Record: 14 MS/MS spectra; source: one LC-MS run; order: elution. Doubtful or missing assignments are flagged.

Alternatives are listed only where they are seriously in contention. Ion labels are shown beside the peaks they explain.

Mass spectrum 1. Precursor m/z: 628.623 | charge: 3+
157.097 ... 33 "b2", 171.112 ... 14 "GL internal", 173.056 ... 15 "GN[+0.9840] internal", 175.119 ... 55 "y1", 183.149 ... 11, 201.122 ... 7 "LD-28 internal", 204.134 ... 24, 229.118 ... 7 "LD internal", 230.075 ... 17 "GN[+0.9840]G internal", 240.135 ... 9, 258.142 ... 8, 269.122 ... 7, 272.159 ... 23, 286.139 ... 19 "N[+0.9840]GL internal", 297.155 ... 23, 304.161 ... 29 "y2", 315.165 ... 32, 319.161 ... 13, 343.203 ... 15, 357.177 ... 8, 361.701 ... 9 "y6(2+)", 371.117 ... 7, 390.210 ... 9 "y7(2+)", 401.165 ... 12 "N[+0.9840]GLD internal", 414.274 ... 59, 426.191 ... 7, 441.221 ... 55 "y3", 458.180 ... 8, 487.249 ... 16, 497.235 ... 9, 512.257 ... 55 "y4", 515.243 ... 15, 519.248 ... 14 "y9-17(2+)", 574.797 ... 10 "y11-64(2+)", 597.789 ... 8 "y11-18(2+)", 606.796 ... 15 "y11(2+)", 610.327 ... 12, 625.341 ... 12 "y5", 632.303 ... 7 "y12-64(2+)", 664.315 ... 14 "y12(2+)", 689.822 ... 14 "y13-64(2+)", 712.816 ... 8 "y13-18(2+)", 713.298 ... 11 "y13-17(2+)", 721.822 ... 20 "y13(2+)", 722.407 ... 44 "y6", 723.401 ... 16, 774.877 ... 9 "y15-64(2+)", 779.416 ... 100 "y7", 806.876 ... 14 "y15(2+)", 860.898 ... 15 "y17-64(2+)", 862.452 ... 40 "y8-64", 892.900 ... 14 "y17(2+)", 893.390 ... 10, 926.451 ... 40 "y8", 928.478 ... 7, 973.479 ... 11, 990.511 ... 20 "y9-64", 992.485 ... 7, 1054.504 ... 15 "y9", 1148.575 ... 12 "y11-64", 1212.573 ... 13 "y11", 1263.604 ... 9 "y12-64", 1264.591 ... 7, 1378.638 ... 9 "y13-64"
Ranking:
  VGN[+0.9840]GLDDGTQM[+15.9949]GPLAHER 0.99
Calculated monoisotopic mass: 1882.8479 Da
Share of listed intensity explained: 69%
Bond coverage: 15 of 17
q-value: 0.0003
Observed mass: 1882.847 Da
Residues the ladder does not order: G4-L5, G8-T9

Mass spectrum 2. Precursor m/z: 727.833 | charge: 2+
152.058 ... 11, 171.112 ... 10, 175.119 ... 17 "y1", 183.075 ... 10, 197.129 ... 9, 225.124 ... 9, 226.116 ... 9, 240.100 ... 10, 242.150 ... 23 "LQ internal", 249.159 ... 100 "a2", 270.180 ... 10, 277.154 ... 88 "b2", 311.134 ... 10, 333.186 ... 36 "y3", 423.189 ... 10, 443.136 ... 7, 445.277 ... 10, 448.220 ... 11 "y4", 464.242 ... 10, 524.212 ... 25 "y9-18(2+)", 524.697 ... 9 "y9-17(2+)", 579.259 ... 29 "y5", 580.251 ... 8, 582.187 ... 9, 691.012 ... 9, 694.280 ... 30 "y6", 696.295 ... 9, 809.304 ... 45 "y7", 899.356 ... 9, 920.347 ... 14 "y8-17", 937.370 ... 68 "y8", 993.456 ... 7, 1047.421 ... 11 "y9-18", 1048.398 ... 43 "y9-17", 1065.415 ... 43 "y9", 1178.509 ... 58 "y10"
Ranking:
  LYLQQN[+0.9840]DMDSAR 0.99
Calculated monoisotopic mass: 1453.6507 Da
Share of listed intensity explained: 79%
Bond coverage: 9 of 11
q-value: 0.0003
Observed mass: 1453.651 Da
Residues the ladder does not order: L1-Y2, S10-A11

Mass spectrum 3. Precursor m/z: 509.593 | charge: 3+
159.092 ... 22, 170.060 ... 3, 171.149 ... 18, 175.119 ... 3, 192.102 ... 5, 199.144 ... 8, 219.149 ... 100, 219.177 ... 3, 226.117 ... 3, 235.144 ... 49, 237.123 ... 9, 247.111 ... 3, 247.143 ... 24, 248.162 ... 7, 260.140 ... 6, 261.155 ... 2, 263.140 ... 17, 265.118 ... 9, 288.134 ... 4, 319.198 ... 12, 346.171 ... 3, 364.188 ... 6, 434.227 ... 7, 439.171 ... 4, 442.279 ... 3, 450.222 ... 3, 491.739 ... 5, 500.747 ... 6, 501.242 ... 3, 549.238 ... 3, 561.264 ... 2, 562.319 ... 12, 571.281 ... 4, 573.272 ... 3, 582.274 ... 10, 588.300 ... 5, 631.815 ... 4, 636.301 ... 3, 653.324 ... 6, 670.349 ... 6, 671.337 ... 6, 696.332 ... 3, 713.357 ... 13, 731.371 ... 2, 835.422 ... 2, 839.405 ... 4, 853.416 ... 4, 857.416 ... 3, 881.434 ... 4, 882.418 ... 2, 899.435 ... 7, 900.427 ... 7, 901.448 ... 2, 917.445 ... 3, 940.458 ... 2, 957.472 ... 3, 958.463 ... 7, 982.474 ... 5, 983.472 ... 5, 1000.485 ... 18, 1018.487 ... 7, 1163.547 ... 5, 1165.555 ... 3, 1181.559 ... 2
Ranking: none found
Observed mass: 1525.757 Da

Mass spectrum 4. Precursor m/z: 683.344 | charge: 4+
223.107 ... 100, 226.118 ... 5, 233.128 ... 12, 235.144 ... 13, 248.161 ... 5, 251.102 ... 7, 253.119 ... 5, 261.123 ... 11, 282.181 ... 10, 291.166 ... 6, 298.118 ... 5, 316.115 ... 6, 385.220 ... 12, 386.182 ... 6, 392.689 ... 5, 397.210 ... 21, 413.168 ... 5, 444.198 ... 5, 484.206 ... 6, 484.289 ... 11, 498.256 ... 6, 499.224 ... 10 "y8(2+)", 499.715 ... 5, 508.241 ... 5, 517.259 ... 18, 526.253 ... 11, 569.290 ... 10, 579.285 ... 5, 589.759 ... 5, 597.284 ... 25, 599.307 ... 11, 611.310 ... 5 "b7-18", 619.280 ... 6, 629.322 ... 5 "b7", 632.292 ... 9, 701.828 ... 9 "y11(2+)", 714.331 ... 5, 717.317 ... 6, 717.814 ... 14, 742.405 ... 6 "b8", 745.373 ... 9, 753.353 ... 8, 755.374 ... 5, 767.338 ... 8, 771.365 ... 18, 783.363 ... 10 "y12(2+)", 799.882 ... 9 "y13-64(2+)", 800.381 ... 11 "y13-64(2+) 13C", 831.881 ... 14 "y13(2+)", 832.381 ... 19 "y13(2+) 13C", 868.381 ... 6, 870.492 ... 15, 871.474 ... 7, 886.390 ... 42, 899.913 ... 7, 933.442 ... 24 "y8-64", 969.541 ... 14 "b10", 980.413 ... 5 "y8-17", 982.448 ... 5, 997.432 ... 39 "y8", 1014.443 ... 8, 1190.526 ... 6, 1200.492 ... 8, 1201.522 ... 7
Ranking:
  KVGAN[+0.9840]ASLQVVPYYNKPTQEGM[+15.9949]YR 0.70
  KVGAN[+0.9840]ASLQVVPYYNKP[+15.9949]TQEGMYR 0.05
The fragments leave the site open.
Observed mass: 2729.347 Da

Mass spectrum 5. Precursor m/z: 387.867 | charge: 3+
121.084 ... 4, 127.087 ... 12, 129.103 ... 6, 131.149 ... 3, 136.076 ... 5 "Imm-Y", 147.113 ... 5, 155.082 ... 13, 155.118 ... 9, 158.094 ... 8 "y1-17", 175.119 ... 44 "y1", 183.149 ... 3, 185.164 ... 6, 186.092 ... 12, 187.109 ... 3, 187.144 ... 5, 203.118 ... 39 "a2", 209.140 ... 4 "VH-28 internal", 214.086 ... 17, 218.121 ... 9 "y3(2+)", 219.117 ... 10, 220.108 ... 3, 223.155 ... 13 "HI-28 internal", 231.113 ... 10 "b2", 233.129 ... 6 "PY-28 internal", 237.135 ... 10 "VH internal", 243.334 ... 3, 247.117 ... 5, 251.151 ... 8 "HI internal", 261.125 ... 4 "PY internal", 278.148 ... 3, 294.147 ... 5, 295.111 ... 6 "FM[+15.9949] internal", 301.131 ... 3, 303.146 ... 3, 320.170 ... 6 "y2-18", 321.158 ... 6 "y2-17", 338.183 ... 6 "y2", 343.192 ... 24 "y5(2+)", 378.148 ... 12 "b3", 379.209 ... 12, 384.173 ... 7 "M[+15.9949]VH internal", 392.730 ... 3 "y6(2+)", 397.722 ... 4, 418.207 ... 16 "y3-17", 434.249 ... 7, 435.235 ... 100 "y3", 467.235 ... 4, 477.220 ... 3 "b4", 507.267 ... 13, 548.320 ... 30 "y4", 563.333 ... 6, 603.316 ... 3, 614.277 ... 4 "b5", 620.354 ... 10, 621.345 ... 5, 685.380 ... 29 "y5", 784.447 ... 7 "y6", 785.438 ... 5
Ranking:
  T[-18.0106]FM[+15.9949]VHIPYR 0.90
Calculated monoisotopic mass: 1160.5801 Da
Share of listed intensity explained: 68%
Bond coverage: 7 of 8
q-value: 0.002
Observed mass: 1160.579 Da
Residues the ladder does not order: T1-F2

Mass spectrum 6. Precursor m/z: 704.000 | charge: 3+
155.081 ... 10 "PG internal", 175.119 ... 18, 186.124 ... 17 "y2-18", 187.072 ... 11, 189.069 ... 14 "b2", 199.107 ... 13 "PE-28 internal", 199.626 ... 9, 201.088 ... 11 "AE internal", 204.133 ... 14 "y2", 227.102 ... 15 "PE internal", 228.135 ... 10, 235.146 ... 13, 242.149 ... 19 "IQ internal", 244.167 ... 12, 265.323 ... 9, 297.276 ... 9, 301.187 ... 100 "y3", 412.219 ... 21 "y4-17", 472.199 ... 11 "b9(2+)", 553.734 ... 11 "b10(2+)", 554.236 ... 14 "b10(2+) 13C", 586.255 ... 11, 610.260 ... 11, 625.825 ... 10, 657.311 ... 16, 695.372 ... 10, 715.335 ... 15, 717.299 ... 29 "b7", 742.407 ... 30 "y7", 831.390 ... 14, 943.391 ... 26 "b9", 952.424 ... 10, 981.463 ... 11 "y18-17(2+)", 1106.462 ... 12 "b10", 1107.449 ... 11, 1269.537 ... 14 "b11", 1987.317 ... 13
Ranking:
  MGNGK[+58.0055]GNPEYYVAEIQPGK 0.35
Observed mass: 2108.978 Da

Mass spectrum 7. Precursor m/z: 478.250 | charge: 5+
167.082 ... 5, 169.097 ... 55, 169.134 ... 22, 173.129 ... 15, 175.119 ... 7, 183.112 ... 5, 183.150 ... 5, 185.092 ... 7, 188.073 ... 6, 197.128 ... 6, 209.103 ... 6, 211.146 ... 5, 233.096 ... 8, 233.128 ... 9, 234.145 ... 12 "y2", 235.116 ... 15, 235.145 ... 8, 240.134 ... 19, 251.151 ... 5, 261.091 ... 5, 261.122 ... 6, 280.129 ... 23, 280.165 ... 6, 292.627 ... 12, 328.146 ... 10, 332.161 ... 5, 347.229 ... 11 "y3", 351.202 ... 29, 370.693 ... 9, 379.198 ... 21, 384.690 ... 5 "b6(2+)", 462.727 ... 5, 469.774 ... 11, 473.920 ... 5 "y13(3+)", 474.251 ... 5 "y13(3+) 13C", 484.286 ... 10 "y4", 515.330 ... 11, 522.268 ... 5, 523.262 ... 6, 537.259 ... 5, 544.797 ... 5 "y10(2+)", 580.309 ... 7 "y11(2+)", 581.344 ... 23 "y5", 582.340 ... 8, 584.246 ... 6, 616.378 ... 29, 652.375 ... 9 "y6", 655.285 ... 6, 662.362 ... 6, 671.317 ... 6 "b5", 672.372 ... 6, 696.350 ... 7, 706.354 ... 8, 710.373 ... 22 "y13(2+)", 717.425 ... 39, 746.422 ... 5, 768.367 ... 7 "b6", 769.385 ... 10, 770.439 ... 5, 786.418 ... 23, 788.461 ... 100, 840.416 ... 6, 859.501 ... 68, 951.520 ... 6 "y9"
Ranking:
  M[+15.9949]EH[+15.9949]KLPSLPYAHDALAPHISK 0.65
Observed mass: 2386.214 Da

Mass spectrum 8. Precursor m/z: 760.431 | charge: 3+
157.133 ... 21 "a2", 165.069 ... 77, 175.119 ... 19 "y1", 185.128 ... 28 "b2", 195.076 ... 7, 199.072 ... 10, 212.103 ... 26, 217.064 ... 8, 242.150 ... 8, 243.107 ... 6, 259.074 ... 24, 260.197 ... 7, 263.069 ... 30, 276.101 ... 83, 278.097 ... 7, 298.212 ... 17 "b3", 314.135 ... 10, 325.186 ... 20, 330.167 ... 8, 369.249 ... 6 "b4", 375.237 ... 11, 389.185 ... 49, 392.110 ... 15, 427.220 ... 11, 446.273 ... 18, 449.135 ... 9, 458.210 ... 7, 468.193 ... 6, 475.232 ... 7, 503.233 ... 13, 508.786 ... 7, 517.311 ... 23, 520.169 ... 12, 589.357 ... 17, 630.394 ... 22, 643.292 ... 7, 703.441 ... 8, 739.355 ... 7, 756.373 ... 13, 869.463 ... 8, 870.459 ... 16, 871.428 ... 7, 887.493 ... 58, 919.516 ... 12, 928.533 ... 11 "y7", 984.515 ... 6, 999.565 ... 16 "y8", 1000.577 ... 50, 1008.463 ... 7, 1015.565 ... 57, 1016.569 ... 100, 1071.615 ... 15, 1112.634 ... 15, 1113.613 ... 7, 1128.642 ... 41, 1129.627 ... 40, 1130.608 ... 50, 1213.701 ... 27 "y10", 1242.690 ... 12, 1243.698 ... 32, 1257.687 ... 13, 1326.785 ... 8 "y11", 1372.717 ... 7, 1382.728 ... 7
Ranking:
  ALLAVDGANQITLANQIVNK[+57.0215]R 0.35
Observed mass: 2278.271 Da

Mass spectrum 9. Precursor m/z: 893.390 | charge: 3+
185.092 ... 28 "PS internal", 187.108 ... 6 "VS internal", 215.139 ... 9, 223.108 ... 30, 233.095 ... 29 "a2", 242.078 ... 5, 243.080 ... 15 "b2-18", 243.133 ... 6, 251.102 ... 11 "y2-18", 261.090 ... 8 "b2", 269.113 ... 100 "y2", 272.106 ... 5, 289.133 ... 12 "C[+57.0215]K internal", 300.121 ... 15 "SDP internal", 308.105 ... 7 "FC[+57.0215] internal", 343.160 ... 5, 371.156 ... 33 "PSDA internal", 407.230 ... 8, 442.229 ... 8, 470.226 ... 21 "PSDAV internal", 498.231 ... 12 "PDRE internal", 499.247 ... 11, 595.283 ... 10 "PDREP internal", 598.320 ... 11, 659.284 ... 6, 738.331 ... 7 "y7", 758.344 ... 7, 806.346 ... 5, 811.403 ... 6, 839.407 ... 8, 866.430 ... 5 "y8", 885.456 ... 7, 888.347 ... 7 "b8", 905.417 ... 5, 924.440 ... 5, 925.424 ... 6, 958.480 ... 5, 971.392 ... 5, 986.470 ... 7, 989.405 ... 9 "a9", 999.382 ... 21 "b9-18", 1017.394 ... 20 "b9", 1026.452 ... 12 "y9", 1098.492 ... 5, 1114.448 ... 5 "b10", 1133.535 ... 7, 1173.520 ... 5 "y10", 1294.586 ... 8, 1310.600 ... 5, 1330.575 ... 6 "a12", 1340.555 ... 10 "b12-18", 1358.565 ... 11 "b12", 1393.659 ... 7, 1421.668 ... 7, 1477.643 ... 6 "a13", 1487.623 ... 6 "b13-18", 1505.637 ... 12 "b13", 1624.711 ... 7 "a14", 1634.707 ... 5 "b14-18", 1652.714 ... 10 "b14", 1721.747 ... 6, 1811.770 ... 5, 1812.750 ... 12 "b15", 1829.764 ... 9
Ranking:
  EMGSDPDREPPFFFC[+57.0215]KPSDAVSY 0.90
Calculated monoisotopic mass: 2677.1465 Da
Share of listed intensity explained: 68%
Bond coverage: 10 of 22
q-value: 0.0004
Observed mass: 2677.148 Da
Specificity: one end was not made by the enzyme
Residues the ladder does not order: E1-M2, G3-R8, P11-F12, P17-V21, S22-Y23

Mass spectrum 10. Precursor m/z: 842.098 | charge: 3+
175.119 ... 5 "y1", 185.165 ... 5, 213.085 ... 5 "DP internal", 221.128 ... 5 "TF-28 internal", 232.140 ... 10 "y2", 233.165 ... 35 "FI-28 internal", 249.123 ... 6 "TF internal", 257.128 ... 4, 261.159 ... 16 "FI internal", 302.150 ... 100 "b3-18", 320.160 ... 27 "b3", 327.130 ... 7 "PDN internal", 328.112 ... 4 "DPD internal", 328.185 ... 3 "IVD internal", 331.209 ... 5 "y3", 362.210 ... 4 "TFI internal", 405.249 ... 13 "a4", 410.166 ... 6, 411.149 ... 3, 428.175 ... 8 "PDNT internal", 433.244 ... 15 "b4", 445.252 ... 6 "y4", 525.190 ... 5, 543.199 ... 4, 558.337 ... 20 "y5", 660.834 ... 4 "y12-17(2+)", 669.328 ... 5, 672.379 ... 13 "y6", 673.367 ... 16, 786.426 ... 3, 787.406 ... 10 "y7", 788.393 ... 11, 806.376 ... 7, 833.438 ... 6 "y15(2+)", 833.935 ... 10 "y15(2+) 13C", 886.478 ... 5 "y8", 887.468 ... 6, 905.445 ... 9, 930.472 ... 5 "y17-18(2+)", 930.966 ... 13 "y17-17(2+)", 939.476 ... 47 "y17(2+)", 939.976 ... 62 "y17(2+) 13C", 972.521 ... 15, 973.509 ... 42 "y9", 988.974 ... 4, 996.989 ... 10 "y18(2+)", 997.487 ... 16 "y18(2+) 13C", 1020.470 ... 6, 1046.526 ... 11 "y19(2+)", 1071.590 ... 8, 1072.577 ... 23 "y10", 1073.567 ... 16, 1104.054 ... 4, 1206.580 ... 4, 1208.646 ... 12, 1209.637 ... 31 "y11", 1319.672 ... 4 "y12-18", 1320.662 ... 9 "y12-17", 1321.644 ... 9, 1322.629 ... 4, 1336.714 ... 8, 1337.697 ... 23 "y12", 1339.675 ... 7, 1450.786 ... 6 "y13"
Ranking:
  ATFIVDPDNTIQHVSVN[+0.9840]NLNVGR 0.55
  ATFIVDPDNTIQHVSVNN[+0.9840]LNVGR 0.45
The fragments leave the site open.
Observed mass: 2523.272 Da

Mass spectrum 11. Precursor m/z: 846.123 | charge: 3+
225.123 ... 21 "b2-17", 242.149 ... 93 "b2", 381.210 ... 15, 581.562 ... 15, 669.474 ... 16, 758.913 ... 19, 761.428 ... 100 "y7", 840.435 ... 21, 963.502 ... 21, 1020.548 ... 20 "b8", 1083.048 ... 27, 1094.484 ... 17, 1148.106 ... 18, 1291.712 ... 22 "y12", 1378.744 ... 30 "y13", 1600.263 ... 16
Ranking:
  LQLQQFVYHSGTLMKPIYAAAR with an M+1 precursor 0.60
Observed mass: 2535.347 Da (M+1 peak)

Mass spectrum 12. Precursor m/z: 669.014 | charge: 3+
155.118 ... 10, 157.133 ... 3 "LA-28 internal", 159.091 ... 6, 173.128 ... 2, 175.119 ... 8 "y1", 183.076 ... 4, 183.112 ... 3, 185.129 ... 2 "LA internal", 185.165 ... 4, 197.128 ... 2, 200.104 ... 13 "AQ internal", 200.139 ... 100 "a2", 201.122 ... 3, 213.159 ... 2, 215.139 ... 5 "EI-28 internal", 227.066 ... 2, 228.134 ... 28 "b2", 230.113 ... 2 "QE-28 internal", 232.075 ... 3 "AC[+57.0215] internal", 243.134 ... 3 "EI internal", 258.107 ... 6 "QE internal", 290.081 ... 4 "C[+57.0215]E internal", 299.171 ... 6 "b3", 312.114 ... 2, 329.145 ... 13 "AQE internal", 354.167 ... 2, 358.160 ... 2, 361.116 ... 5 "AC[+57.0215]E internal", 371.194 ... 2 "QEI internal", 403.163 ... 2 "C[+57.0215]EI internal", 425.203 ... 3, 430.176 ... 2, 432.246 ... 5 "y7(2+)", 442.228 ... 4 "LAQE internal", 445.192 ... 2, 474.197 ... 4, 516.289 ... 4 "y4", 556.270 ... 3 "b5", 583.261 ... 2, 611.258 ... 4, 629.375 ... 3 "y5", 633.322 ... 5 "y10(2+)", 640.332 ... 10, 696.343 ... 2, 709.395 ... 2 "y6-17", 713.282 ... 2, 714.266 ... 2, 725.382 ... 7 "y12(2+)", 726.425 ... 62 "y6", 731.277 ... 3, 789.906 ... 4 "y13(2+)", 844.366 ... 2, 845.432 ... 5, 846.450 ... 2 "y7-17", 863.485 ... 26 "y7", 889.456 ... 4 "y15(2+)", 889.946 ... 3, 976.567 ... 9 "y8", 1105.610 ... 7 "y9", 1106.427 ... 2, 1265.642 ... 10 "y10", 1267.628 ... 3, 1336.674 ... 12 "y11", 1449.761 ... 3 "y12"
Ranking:
  [+57.0215]-GLAQEIAC[+57.0215]EIHPLNNLR 0.70
Observed mass: 2004.020 Da

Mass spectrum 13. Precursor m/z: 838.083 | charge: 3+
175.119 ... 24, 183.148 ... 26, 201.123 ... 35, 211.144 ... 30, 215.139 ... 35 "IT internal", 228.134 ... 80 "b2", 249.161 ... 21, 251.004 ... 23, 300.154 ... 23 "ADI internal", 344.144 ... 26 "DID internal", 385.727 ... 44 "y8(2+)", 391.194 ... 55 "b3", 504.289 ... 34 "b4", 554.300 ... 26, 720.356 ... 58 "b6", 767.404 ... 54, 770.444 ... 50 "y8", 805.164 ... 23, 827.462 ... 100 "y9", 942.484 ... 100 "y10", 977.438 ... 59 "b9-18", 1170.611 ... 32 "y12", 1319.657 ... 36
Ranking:
  [+57.0215]-IGYITDMSGLYADIDGPGGLEAVK 0.40
Observed mass: 2511.227 Da

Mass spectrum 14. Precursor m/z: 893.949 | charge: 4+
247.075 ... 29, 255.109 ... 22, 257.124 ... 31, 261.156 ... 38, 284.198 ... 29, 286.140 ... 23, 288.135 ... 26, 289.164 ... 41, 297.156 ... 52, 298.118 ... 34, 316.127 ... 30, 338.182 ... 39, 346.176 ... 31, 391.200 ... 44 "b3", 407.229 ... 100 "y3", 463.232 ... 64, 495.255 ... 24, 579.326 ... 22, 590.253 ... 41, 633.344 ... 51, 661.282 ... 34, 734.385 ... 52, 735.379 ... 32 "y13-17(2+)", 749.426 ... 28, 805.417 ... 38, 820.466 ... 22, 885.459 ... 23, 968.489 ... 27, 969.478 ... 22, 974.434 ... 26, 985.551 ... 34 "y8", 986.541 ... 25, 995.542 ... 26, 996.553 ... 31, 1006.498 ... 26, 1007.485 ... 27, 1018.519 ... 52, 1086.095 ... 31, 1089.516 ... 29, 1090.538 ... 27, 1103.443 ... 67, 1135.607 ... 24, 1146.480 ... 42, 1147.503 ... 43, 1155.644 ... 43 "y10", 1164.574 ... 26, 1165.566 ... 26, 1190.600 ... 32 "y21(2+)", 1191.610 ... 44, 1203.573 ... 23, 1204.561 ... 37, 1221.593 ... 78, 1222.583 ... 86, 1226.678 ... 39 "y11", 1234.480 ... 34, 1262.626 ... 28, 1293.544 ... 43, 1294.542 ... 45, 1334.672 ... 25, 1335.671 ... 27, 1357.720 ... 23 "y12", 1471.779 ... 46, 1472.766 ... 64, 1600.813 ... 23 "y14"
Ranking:
  LNYASSGN[+0.9840]GSLQHVSTELLNEMAGIQITHVPYK 0.75
  LNYASSGNGSLQHVSTELLNEMAGIQITHVPYK with an M+1 precursor 0.05
A deamidated peptide is hard to tell from a heavier isotope of the unmodified one.
Observed mass: 3571.767 Da

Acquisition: Biological source: Cupriavidus metallidurans CH34. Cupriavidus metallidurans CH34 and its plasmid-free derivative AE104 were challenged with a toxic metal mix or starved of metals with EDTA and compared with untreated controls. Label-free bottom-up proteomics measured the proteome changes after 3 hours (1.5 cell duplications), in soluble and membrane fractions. Experimental condition: medium: Tris-buffered mineral salt medium with sodium gluconate. Cleaved with trypsin. Which instrument and fragmentation? Orbitrap Exploris 480 and HCD.